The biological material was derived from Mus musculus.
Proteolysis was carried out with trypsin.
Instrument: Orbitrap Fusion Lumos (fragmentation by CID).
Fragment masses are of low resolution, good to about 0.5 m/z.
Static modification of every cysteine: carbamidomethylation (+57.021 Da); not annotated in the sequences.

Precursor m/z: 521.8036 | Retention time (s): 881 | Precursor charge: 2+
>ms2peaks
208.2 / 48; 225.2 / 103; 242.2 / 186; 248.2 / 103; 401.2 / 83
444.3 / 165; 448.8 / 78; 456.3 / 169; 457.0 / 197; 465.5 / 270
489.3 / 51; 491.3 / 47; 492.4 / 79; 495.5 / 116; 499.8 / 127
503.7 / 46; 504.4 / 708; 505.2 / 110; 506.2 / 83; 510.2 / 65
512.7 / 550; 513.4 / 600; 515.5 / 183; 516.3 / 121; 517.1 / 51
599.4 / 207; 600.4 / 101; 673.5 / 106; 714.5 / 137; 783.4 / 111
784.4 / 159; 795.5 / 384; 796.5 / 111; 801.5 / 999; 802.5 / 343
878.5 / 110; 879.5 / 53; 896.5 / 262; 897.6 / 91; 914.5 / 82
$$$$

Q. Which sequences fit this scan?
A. LQSNRPVTK 0.99

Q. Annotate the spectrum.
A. 225.2 b2-NH3, 242.2 b2, 248.2 y2, 401.2 y7++, 444.3 y4, 448.8 b8++, 456.3 y8-H2O++, 465.5 y8++, 512.7 precursor-H2O++, 599.4 b5, 600.4 y5, 714.5 y6, 795.5 b7, 796.5 b7 iso1, 801.5 y7, 802.5 y7 iso1, 878.5 b8-H2O, 896.5 b8, 897.6 b8 iso1